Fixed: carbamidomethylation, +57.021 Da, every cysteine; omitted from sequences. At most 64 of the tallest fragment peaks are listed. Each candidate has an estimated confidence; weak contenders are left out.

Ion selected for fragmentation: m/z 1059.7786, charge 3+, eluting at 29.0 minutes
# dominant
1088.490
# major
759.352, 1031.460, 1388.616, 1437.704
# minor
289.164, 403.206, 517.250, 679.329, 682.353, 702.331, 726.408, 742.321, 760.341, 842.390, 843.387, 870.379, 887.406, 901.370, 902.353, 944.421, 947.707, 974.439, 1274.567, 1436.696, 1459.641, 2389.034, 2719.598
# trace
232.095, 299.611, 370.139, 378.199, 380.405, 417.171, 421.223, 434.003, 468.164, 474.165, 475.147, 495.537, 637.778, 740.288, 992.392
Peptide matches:
#1 SDSGSGQGGWGGQQGGNSNAGGWGGSQGGQNGGGGR [90%]
Modified residues: none | Calculated mass: 3176.3025 Da | Mass error: +3.6 ppm | Explained intensity: 56% | Backbone bonds with an ion: 12 of 35 | Observed mass: 3176.314 Da
Fragment matches: 232.095: int SGS; 289.164: y3; 403.206: y5; 517.250: y6; 637.778: y14^2; 702.331: y8; 742.321: y9-17; 759.352: y9; 870.379: y10-17; 887.406: y10; 974.439: y11; 1031.460: y12; 1088.490: y13; 1274.567: y14; 1388.616: y16; 1459.641: y17

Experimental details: For digestion, trypsin was used. Fragmentation technique: HCD.